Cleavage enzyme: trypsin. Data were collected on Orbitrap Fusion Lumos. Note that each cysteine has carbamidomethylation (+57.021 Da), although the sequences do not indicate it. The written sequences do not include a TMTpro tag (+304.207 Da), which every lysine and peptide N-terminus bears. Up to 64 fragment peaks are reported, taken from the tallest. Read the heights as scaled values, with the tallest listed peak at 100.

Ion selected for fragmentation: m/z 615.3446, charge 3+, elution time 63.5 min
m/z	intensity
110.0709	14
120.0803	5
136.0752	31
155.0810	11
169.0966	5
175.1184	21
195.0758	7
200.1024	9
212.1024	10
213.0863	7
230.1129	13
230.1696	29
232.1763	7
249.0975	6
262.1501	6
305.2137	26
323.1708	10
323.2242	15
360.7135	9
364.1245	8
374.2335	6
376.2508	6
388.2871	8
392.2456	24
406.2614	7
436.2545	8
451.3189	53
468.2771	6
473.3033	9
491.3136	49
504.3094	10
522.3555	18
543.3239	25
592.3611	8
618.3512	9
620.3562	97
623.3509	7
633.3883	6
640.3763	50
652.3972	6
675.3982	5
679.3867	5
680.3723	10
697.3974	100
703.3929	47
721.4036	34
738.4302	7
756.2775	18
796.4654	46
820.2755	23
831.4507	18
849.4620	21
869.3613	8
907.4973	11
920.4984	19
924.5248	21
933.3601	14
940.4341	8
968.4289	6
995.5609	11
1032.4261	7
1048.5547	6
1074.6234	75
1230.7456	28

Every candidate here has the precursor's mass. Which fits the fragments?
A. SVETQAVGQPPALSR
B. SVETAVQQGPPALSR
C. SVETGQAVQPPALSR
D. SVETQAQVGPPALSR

D fits best. Matched b and y ions: 12 for A, 9 for B, 8 for C and 15 for D.

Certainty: 99%
Fragment matches:
- y1, 175.1184
- y2, 262.1501
- y5, 543.3239
- y6, 640.3763
- y7, 697.3974
- y8, 796.4654
- y9, 924.5248
- y10, 995.5609
- b1, 392.2456
- b2, 491.3136
- b3, 620.3562
- b4, 721.4036
- b5, 849.4620
- b6, 920.4984
- b7, 1048.5547
- y6-NH3, 623.3509
- y7-H2O, 679.3867
- y7-NH3, 680.3723
- y9-NH3, 907.4973
- b2-H2O, 473.3033
- b4-H2O, 703.3929
- b5-H2O, 831.4507
- a3, 592.3611
- internal-GP, 155.0810
- internal-PA, 169.0966
- internal-QA, 200.1024
- internal-TQ-H2O, 212.1024
- internal-TQ, 230.1129
- internal-GPPA, 323.1708
- tag ion, 305.2137